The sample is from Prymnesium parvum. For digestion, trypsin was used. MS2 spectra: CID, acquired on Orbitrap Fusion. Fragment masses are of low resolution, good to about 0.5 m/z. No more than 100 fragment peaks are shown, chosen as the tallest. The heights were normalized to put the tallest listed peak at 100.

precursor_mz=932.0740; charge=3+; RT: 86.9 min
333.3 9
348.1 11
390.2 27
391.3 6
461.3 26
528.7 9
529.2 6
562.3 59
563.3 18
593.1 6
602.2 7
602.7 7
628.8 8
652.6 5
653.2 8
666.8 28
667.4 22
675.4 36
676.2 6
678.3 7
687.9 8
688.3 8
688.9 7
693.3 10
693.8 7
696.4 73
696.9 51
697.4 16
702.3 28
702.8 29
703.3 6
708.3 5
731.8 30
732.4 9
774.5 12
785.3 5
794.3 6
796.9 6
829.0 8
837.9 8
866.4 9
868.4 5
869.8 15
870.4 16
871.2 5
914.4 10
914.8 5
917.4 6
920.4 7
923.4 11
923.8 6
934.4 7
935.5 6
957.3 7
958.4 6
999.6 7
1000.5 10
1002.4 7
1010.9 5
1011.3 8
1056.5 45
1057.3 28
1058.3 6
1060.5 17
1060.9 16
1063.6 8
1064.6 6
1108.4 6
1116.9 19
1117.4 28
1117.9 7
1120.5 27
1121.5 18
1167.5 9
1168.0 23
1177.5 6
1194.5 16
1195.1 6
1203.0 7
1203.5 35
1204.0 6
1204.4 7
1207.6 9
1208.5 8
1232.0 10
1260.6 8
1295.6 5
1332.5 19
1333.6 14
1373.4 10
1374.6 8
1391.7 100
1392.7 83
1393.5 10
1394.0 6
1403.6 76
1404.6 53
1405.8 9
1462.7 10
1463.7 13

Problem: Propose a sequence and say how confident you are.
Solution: TGPDHSMC(cam)AVFEAPSSGEC(cam)VLTAGGTR (prob. 99%)

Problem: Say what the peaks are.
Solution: 333.3 = y_3, 390.2 = y_4, 391.3 = y_4 M+1, 461.3 = y_5, 528.7 = b_10++, 562.3 = y_6, 563.3 = y_6 M+1, 666.8 = b_12++, 675.4 = y_7, 676.2 = y_7 M+1, 696.4 = y_14++, 702.8 = b_13++, 708.3 = b_7-H2O, 731.8 = y_15++, 774.5 = y_8, 785.3 = b_15-H2O++, 794.3 = b_15++, 829.0 = b_16-H2O++, 837.9 = b_16++, 866.4 = b_17++, 868.4 = b_8-H2O, 869.8 = y_17++, 934.4 = y_9, 957.3 = b_9, 1011.3 = b_19++, 1056.5 = b_10, 1057.3 = b_10 M+1, 1060.5 = b_20++, 1063.6 = y_10, 1064.6 = y_10 M+1, 1117.4 = b_21++, 1120.5 = y_11, 1121.5 = y_11 M+1, 1168.0 = b_22++, 1203.0 = b_23++, 1203.5 = b_11, 1207.6 = y_12, 1208.5 = y_12 M+1, 1232.0 = b_24++, 1332.5 = b_12, 1333.6 = b_12 M+1, 1391.7 = y_14, 1392.7 = y_14 M+1, 1403.6 = b_13, 1404.6 = b_13 M+1, 1462.7 = y_15

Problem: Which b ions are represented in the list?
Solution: b9, b10, b11, b12, b13, b15, b16, b17, b19, b20, b21, b22, b23 and b24.

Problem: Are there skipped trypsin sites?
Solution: No missed cleavages.

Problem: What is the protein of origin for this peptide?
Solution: Altered inheritance of mitochondria protein 24, mitochondrial (AB1Y20_017561, A0AB34JKW5), residues 228 to 254.

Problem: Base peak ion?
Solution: The peak at m/z 1391.7 belongs to y_14, i.e. the last 14 residues (PSSGECVLTAGGTR), charge 1+.